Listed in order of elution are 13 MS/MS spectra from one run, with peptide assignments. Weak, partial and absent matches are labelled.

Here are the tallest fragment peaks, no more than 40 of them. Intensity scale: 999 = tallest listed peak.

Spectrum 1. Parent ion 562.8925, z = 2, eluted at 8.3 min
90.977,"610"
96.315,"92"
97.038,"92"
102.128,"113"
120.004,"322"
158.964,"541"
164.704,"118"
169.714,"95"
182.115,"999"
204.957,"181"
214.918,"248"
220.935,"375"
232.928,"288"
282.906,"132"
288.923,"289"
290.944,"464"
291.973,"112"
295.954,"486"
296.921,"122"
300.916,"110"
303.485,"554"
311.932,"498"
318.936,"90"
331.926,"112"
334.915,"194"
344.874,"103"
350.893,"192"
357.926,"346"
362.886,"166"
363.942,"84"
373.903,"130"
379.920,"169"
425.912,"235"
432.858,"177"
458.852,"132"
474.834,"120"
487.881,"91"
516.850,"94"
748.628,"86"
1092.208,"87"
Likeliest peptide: unknown

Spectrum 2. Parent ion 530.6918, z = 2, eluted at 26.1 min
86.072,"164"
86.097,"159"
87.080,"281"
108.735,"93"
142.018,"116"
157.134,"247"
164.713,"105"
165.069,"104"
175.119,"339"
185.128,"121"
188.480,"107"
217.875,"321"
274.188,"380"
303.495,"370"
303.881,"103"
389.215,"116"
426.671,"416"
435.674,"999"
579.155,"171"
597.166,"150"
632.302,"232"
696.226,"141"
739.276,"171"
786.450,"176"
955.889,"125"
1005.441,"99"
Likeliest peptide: no confident match

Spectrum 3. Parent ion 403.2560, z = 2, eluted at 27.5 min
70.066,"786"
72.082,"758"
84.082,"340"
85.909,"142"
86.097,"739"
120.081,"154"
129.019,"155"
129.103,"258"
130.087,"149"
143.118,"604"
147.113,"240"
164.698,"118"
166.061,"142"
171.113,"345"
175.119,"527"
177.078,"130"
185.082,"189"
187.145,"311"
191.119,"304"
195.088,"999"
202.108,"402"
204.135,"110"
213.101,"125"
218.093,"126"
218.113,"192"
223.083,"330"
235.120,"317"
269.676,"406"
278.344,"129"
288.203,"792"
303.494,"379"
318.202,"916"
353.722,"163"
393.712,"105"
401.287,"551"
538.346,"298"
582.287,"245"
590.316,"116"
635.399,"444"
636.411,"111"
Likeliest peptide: VAPHIIR
Probability correct: 95%
Bond coverage: 6 of 6
Order taken from the database: none
Assignments: y5++ 318.202, y2+ 288.203, immonium P 70.066, immonium V 72.082, immonium L/I 86.097, a2+ 143.118, y3+ 401.287, y1+ 175.119, y5+ 635.399, y4++ 269.676, b2+ 171.113, int(PH) 235.120, y4+ 538.346, y6++ 353.722

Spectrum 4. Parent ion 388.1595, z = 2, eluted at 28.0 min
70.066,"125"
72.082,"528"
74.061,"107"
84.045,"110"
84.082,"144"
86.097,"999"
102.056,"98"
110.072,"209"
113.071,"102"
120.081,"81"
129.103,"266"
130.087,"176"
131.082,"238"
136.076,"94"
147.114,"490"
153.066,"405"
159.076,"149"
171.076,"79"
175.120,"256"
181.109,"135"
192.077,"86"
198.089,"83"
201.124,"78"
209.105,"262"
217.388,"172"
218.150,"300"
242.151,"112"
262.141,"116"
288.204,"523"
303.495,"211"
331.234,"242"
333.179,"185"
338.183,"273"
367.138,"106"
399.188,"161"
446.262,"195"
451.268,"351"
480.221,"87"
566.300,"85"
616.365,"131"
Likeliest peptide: unidentified

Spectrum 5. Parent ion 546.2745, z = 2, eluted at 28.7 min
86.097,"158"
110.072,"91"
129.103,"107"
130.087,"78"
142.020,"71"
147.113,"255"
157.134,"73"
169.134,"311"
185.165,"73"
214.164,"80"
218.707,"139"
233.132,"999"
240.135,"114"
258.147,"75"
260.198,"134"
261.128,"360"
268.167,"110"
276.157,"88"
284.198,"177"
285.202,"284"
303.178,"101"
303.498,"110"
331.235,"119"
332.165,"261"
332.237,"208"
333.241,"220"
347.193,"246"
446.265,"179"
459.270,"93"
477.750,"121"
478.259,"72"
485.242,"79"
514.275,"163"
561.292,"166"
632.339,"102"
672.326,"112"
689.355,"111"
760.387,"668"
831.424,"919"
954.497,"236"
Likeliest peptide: not identified

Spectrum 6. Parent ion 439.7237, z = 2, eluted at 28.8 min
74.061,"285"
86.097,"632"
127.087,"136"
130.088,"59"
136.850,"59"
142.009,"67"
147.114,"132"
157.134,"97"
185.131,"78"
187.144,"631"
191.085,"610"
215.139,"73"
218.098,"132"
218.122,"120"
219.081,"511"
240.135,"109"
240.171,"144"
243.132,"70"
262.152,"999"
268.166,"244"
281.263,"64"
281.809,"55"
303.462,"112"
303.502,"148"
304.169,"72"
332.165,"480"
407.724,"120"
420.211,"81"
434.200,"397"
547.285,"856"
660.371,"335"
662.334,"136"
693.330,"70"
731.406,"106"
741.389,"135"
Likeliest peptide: M[Oxidation]ALWVDK
Probability correct: 35%
Assignments: y4+ 547.285, immonium L/I 86.097, a2+ 191.085, b2+ 219.081, b3+ 332.165, y5+ 660.371, b3-CH4SO+ 268.166, y1+ 147.114, precursor-CH4SO++ 407.724, y6+ 731.406, a3+ 304.169, y1-NH3+ 130.088

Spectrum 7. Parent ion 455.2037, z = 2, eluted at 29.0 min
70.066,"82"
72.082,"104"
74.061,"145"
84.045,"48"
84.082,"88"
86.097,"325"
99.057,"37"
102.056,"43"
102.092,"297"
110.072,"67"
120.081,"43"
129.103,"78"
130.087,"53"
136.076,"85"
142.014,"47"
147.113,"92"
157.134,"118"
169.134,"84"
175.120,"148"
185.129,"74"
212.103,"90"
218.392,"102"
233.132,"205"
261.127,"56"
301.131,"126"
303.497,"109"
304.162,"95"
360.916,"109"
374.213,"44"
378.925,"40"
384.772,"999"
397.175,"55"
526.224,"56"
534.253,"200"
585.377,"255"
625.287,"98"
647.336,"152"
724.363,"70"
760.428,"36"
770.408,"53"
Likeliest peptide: TM[Oxidation]DIEER
Probability correct: 25%
Assignments: immonium L/I 86.097, y1+ 175.120, a1+ 74.061, y2+ 304.162, immonium E-H2O 84.045, immonium E 102.056

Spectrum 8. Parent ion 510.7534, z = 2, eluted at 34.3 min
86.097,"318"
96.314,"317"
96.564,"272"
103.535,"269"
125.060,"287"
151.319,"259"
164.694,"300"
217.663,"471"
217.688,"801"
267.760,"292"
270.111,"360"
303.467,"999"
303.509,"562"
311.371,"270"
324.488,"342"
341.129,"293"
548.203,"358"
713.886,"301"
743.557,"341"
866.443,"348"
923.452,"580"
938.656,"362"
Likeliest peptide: no confident match

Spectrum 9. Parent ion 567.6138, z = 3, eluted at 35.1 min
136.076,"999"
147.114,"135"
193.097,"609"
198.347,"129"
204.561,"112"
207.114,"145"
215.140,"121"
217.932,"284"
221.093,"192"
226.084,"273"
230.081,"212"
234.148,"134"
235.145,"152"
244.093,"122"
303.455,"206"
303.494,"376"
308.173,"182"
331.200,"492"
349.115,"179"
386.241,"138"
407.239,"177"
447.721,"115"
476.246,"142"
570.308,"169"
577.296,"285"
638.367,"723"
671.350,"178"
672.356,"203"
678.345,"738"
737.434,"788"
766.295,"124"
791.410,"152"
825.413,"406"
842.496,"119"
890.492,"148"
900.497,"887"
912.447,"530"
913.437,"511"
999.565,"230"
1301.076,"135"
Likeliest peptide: no peptide assigned
Several fragments fit a peptide of similar m/z: GYSFTTTAER, 2+, precursor 566.77. Ions: b2+ 221.093, y4+ 476.246, y5+ 577.296, y6+ 678.345, y7+ 825.413, y8+ 912.447

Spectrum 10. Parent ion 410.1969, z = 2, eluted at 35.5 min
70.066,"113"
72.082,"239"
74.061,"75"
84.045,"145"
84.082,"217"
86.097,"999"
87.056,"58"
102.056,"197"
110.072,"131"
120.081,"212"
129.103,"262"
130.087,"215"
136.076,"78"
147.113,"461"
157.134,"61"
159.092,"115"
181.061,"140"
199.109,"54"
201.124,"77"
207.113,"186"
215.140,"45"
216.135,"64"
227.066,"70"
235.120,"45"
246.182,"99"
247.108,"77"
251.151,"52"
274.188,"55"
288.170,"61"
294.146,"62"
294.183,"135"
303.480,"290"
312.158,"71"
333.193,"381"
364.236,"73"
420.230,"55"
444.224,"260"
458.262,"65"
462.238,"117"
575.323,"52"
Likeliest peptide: unassigned

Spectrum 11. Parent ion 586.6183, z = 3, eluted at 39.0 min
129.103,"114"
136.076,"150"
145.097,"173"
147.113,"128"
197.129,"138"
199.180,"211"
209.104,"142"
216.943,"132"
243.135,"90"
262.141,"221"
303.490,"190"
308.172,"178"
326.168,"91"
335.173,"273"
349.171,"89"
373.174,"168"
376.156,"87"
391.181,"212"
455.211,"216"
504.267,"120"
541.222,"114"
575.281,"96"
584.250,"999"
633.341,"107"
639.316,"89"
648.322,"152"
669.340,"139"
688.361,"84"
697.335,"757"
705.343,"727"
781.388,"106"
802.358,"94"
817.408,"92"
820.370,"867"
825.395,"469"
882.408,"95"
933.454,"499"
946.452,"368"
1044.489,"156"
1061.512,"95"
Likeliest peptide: no confident match

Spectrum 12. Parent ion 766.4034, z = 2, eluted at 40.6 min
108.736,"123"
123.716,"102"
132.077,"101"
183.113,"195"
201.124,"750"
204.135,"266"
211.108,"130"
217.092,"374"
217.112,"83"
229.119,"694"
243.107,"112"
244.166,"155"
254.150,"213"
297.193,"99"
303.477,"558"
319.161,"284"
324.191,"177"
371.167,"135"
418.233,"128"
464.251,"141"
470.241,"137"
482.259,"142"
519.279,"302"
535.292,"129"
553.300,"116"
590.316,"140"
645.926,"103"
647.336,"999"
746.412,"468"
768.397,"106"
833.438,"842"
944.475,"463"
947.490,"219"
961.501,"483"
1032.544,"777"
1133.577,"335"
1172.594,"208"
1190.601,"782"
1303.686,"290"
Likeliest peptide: EVDKVLWEITDGK
Probability correct: 50%
Assignments: a2+ 201.124, b2+ 229.119, y8+ 961.501, y8-NH3+ 944.475, y11+ 1303.686, y3+ 319.161, y2+ 204.135, b2-H2O+ 211.108, b5-H2O+ 553.300

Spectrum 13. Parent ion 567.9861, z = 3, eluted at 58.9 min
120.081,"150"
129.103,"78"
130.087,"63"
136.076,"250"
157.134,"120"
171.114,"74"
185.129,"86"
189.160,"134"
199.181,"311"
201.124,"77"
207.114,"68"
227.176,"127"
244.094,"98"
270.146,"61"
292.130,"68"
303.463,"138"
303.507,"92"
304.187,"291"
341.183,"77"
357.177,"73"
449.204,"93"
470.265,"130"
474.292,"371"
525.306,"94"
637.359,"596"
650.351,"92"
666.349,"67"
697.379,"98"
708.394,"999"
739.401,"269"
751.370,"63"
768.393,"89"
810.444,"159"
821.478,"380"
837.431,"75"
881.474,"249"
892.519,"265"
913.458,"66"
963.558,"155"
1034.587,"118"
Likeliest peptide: unidentified

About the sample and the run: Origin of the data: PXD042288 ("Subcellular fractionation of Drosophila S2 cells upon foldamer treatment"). The specimen is from Drosophila melanogaster. The study examines how synthetic foldamers that mimic double-stranded DNA affect the chromatin-bound proteome, with a focus on interference with the origin recognition complex. Drosophila cells were grown with 10 µM foldamer or without foldamer for 48 h, then separated into subcellular fractions for proteomic comparison. Conditions of this sample: material: cultured cells; medium: Schneider's Drosophila medium; time: 48 h. The digest was prepared with trypsin. Acquisition: HCD on Q Exactive HF.